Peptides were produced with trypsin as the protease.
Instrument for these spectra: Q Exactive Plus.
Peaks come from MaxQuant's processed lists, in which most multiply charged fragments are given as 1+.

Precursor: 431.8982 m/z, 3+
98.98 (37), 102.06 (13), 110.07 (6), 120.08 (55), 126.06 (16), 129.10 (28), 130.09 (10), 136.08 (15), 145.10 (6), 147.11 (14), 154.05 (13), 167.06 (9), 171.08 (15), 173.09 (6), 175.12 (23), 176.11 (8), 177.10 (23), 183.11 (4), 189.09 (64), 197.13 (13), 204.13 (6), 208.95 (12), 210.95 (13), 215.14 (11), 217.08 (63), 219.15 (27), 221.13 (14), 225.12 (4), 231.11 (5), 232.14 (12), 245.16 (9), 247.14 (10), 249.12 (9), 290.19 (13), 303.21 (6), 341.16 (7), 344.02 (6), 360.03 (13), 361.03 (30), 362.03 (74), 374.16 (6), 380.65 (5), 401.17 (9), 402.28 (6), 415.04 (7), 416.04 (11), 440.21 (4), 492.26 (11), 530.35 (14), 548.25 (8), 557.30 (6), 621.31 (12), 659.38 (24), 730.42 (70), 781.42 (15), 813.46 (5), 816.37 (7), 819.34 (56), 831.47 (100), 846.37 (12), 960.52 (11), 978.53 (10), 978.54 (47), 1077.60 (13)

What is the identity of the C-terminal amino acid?
R, arginine.

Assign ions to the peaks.
175.12 is y1, 303.21 is y2, 402.28 is y3, 659.38 is y5, 730.42 is y6, 831.47 is y7, 978.54 is y8, 1077.60 is y9, 217.08 is b2, 813.46 is y7-H2O, 960.52 is y8-H2O, 189.09 is a2, 145.10 is TA-CO internal, 173.09 is TA internal, 219.15 is VF-CO internal, 221.13 is FT-CO internal, 231.11 is FT-H2O internal, 247.14 is VF internal, 249.12 is FT internal, 102.06 is E immonium, 120.08 is F immonium

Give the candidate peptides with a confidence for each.
SEVFTAEQVKR
Chance of being right: 0.99

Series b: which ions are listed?
b2.

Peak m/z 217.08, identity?
mz=217.08; ion=b2; description=the first 2 residues (SE), charge 1+